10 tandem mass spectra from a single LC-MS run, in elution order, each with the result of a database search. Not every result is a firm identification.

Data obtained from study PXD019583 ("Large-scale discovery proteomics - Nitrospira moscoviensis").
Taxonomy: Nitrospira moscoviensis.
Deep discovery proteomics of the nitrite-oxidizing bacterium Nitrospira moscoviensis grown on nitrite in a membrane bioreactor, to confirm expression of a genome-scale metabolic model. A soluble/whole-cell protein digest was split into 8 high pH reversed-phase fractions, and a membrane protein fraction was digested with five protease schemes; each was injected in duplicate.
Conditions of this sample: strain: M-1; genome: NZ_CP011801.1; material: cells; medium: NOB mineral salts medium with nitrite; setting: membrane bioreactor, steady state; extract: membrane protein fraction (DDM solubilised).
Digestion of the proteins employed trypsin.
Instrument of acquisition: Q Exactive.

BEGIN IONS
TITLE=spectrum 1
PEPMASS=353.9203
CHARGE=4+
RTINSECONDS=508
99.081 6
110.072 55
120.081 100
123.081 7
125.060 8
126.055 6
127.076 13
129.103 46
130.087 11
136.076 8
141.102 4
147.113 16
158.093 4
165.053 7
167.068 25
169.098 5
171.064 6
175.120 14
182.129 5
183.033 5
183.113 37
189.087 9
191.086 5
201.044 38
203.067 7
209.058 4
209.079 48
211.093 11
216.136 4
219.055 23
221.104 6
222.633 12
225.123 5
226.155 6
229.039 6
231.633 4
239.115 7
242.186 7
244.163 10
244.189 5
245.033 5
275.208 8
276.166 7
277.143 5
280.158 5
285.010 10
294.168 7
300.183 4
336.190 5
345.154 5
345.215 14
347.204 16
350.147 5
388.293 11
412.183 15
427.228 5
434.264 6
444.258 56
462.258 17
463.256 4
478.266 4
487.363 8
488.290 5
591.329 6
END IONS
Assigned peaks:
ion	m/z
y1 +R	175.120
y2 +T	276.166
y3 +A	347.204
y4 +P	444.258
y4^2+	222.633
y5 +F	591.329
y1-17	158.093
y4-17	427.228
a2	189.087
imm H	110.072
imm F	120.081
Likeliest peptide: SEEHTTHFPATR
Match probability: 90%
Competing matches: none
Mods: none; Elemental formula: C60H89N19O21; Calculated mass: 1411.6480 Da; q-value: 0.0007

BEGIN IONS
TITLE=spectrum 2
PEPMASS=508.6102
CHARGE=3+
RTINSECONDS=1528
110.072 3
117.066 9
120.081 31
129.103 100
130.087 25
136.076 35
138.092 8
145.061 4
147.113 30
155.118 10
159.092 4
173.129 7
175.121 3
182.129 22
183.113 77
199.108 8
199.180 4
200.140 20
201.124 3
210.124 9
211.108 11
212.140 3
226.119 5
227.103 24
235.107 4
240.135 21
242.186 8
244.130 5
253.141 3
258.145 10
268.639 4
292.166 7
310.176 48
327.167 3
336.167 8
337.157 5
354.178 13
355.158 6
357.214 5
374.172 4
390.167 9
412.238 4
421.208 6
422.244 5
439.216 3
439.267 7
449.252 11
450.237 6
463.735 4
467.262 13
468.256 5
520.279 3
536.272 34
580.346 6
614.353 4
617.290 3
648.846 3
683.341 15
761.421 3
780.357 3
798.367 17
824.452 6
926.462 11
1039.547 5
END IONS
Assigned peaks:
ion	m/z
y1 +K	147.113
y2 +Y	310.176
y3 +E	439.216
y4 +P	536.272
y4^2+	268.639
y5 +F	683.341
y6 +D	798.367
y7 +K	926.462
y7^2+	463.735
y8 +L	1039.547
y8^2+	520.279
y11^2+ +GSI	648.846
y1-18	129.103
y1-17	130.087
y2-18	292.166
y3-18	421.208
y6-18	780.357
b2-18	210.124
b2-17	211.108
b4-18	354.178
b4-17	355.158
b5-18	467.262
b6-18	580.346
b8-17	824.452
b8-18^2+	412.238
a2	200.140
int(GS-28)	117.066
int(GS)	145.061
int(SI-28)	173.129
int(SI-18)	183.113
int(PE-28)	199.108
int(SI)	201.124
int(PE)	227.103
int(GSI-18)	240.135
int(LK)	242.186
int(KD)	244.130
int(GSI)	258.145
int(LKD)	357.214
int(FPE)	374.172
int(PEY)	390.167
imm F	120.081
imm Y	136.076
Likeliest peptide: QVGSILKDFPEYK
Match probability: 99%
Competing matches: none
Mods: none; Elemental formula: C71H110N16O21; Calculated mass: 1522.8031 Da; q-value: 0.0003

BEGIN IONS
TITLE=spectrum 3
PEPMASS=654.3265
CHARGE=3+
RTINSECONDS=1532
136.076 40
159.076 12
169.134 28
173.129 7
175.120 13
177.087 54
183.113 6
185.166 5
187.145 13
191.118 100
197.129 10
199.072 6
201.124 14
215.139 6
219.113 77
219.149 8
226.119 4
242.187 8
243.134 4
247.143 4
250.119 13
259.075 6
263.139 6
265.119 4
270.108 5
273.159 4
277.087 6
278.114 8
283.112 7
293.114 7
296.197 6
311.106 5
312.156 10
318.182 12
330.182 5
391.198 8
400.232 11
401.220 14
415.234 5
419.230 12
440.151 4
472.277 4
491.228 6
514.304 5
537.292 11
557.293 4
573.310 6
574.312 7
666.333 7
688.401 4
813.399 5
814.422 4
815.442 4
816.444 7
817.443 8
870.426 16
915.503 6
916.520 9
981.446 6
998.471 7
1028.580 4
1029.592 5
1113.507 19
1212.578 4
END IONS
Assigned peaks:
ion	m/z
y2 +SA	177.087
b2 +AF	219.113
b3 +V	318.182
b4 +T	419.230
y2-18	159.076
y14-18^2+	813.399
b4-18	401.220
b5-18	514.304
b8-17^2+	415.234
a2	191.118
int(VT-28)	173.129
int(VT-18)	183.113
int(TL-28)	187.145
int(TL-18)	197.129
int(VT)	201.124
int(TL)	215.139
int(FV-28)	219.149
int(LK)	242.187
int(LE)	243.134
int(FV)	247.143
int(EM[Oxidation]-18)	259.075
int(YE-28)	265.119
int(EM[Oxidation])	277.087
int(M[Oxidation]Y-28)	283.112
int(YE)	293.114
int(M[Oxidation]Y)	311.106
int(EM[Oxidation]Y)	440.151
int(TLKE)	472.277
imm Y	136.076
Likeliest peptide: AFVTLKEGEKLEM[Oxidation]YESA
Match probability: 90%
Competing matches: none
Mods: oxidation on M13; Elemental formula: C87H137N19O30S; Calculated mass: 1959.9499 Da; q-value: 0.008

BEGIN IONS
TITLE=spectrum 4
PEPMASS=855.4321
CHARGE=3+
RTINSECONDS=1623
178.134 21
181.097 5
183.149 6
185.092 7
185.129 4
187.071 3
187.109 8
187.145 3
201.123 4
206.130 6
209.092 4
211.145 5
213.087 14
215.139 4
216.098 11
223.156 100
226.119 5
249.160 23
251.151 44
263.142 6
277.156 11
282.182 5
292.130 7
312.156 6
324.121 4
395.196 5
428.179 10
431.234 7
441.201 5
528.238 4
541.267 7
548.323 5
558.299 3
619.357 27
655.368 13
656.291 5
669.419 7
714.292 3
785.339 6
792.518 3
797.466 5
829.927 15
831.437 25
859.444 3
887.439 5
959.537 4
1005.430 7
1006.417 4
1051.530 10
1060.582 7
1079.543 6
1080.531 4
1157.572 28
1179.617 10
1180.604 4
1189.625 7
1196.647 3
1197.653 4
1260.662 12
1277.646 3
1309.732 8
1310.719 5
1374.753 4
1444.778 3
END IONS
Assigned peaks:
ion	m/z
y5	669.419
y10	1196.647
y11 +I	1309.732
y11^2+	655.368
y14^2+ +FSD	829.927
y15^2+ +D	887.439
y18^2+ +SQI	1051.530
y20^2+ +PD	1157.572
b2 +HI	251.151
y10-17	1179.617
a2	223.156
int(PDSQ)	428.179
int(PDSQI)	541.267
int(PDSQID)	656.291
y10 isotope	1197.653
Likeliest peptide: HIPDSQIDFSDIPEATEPQLRR
Match probability: 90%
Competing matches: none
Mods: none; Elemental formula: C111H174N32O38; Calculated mass: 2563.2667 Da; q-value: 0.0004

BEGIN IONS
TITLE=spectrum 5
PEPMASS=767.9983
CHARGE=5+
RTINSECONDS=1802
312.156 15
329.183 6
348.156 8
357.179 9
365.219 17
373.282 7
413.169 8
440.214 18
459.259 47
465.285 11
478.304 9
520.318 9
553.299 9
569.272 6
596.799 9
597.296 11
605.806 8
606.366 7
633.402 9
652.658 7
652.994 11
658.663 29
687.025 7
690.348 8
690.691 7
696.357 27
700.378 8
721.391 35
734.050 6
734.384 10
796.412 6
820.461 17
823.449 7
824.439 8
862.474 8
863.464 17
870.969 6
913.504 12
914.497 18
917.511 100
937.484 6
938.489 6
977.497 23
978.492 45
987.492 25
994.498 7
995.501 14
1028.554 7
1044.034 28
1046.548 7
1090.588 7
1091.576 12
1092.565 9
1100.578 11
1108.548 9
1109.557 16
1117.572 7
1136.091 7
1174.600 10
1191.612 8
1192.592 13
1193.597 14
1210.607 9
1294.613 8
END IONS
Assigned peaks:
ion	m/z
y3 +FAK	365.219
y4 +I	478.304
y5 +Q	606.366
y6 +D	721.391
y7 +V	820.461
y8 +P	917.511
y8^2+	459.259
y9 +E	1046.548
y34^3+	1192.592
b21^2+	1117.572
y9-18	1028.554
b18-17^2+	994.498
b21-18^2+	1108.548
int(PVD)	312.156
int(DQI)	357.179
int(PEAD)	413.169
int(PVDQ)	440.214
int(PVDQI)	553.299
int(PEADR)	569.272
Likeliest peptide: FIPEADRPKQQEDKPAGPASALLADGSEPVDQIFAK
Match probability: 90%
Competing matches: none
Mods: none; Elemental formula: C170H267N45O56; Calculated mass: 3834.9428 Da; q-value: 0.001
Probably mixed in: IITHPNFNGNTLDNDIM[Oxidation]LIK (3+, m/z 767.06): y3 373.282, b4 465.285, y4 520.318, y5 633.402, b7 823.449, y7 862.474, y8 977.497, y9 1090.588

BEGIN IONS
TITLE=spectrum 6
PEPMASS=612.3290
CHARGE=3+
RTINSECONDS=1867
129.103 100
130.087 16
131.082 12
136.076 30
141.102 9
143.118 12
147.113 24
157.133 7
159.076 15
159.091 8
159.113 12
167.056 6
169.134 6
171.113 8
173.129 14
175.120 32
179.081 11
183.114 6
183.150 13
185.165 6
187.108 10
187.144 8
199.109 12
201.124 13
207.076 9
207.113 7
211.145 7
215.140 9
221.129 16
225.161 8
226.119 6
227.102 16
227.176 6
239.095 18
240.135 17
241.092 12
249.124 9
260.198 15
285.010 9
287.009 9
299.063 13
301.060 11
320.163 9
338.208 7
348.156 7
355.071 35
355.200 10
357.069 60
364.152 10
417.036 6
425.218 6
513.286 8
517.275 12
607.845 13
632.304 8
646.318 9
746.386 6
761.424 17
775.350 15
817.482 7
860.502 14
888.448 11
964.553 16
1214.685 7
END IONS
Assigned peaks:
ion	m/z
y1 +K	147.113
y2 +I	260.198
y3^2+ +L	187.144
y7	761.424
y8 +V	860.502
y11 +PEK	1214.685
y11^2+	607.845
b2 +AS	159.076
y1-18	129.103
y1-17	130.087
b3-18	240.135
a2	131.082
Likeliest peptide: ASVTFDPEKVGMEALIK
Match probability: 90%
Competing matches: none
Mods: none; Elemental formula: C82H135N19O26S; Calculated mass: 1833.9546 Da; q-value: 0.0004

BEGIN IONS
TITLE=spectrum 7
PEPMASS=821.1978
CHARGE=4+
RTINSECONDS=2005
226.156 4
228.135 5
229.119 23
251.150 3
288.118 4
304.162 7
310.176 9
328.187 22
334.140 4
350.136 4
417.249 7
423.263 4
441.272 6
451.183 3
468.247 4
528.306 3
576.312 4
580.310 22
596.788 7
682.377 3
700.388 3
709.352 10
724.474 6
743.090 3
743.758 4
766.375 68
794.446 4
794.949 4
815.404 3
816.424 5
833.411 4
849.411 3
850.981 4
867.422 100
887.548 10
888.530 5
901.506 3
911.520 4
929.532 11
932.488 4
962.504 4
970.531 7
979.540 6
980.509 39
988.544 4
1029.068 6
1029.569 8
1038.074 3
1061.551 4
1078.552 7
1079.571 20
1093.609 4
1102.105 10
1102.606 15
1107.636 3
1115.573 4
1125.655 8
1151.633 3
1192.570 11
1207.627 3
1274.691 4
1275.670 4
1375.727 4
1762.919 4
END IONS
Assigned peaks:
ion	m/z
y2 +ER	304.162
y3 +I	417.249
y4 +Y	580.310
y5 +E	709.352
y6 +G	766.375
y7 +T	867.422
y8 +I	980.509
y9 +V	1079.571
y10 +Q	1207.627
b2 +EV	229.119
b3 +V	328.187
b4 +I	441.272
b5 +S	528.306
b7 +AT	700.388
b9 +KT	929.532
b11 +PV	1125.655
b15^2+	794.446
b16^2+ +L	850.981
b17^2+ +T	901.506
b19^2+ +SS	988.544
b20^2+ +V	1038.074
b21^2+ +Q	1102.105
b22^2+ +V	1151.633
y7-18	849.411
y8-18	962.504
y12-18	1375.727
b3-18	310.176
b4-18	423.263
b7-18	682.377
b9-18	911.520
b11-18	1107.636
b19-18^2+	979.540
b20-18^2+	1029.068
b20-17^2+	1029.569
int(VQ)	228.135
int(HL)	251.150
int(TGE)	288.118
int(GEY)	350.136
int(TGEY)	451.183
int(PVEHL)	576.312
b15^2+ isotope	794.949
b21^2+ isotope	1102.606
Likeliest peptide: EVVISATKTPVPVEHLTSSVQVITGEYIER
Match probability: 99%
Competing matches: none
Mods: none; Elemental formula: C146H241N37O48; Calculated mass: 3280.7555 Da; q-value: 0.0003

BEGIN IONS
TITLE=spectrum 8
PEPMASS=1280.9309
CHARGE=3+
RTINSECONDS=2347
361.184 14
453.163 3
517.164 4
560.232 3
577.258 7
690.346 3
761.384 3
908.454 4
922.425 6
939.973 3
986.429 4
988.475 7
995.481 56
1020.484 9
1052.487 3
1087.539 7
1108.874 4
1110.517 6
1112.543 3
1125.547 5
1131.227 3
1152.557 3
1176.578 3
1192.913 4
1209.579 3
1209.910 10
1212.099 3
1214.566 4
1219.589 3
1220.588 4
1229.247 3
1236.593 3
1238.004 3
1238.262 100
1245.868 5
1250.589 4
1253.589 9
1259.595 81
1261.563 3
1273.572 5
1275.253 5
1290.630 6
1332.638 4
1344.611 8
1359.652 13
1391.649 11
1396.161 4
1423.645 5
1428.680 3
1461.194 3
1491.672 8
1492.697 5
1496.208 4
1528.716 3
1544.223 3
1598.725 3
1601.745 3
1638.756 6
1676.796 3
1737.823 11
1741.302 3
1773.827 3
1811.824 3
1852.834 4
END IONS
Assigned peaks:
ion	m/z
y3 +EGR	361.184
y5 +SE	577.258
y6 +I	690.346
y7 +A	761.384
y8 +F	908.454
y9 +S	995.481
y10 +D	1110.517
y11 +Y	1273.572
y12 +A	1344.611
y13 +F	1491.672
y14 +F	1638.756
y15 +V	1737.823
y16 +D	1852.834
y20^2+	1125.547
y24^2+	1290.630
y27^2+ +EQM[Oxidation]	1492.697
b4	517.164
b8	986.429
b19^2+	1052.487
b25^2+	1423.645
y5-17	560.232
b4-64	453.163
b8-64	922.425
b15-64	1598.725
prec-64^3+	1259.595
prec-17^3+	1275.253
Likeliest peptide: [Gln->pyro-Glu]-QM[Oxidation]EEIRAEQM[Oxidation]ASATAGLRDVFFAYDSFAISEEGR
Match probability: 99%
Competing matches: none
Mods: cyclisation to pyroglutamate on the N-terminus, oxidation on M2 and oxidation on M10; Elemental formula: C165H250N44O58S2; Calculated mass: 3839.7407 Da; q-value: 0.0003

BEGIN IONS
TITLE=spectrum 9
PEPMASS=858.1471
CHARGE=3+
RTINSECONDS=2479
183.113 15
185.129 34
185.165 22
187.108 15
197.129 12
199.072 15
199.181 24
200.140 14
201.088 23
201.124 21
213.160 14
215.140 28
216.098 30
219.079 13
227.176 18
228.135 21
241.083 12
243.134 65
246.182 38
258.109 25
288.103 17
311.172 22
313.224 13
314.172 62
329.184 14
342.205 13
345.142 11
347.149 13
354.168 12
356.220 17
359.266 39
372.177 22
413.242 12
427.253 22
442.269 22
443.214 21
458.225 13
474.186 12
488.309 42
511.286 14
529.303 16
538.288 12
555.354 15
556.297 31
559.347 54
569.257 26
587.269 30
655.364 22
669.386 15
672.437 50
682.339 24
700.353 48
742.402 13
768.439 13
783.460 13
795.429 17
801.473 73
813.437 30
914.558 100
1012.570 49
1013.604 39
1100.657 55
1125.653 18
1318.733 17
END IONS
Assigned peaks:
ion	m/z
y2 +VK	246.182
y3 +L	359.266
y4 +E	488.309
y5 +A	559.347
y6 +L	672.437
y7 +E	801.473
y8 +L	914.558
y10 +SV	1100.657
y12 +SM	1318.733
b2 +LS	201.124
b3 +Q	329.184
b4 +E	458.225
b5 +E	587.269
b6 +L	700.353
b7 +I	813.437
b9 +KA	1012.570
b10 +I	1125.653
y7-18	783.460
b2-18	183.113
b3-18	311.172
b5-18	569.257
b6-18	682.339
b7-18	795.429
int(AI)	185.129
int(VL-28)	185.165
int(SV)	187.108
int(LI-28)	199.181
int(KA)	200.140
int(AE)	201.088
int(VL)	213.160
int(EL-28)	215.140
int(SQ)	216.098
int(SM)	219.079
int(LI)	227.176
int(EL)	243.134
int(QE)	258.109
int(IKA)	313.224
int(AIE)	314.172
int(VLE)	342.205
int(SQE)	345.142
int(EEL-18)	354.168
int(ELI)	356.220
int(EEL)	372.177
int(AELV)	413.242
int(LELA)	427.253
int(KAIE)	442.269
int(ELAE)	443.214
int(SQEE)	474.186
Likeliest peptide: LSQEELIKAIESMSVLELAELVK
Match probability: 99%
Competing matches: none
Mods: none; Elemental formula: C114H198N26O38S; Calculated mass: 2571.4081 Da; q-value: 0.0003

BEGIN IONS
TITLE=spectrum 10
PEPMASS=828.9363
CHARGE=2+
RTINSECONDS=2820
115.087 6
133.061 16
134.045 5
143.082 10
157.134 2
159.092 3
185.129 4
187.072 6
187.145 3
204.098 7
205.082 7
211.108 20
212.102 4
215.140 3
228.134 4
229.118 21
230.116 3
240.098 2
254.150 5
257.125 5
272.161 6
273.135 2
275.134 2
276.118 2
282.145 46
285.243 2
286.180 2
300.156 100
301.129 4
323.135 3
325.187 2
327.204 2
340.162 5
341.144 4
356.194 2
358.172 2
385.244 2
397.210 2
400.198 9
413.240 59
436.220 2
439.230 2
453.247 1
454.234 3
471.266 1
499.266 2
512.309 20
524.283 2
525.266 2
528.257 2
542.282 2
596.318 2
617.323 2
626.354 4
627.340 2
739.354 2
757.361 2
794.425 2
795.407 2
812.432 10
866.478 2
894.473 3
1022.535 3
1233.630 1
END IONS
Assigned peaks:
ion	m/z
b2 +LD	229.118
b4 +PA	397.210
b6 +KT	626.354
b2-18	211.108
b9-18^2+	453.247
Likeliest peptide: LDPAKTPEAIEVM[Oxidation]AR
Match probability: 60%
Competing matches: none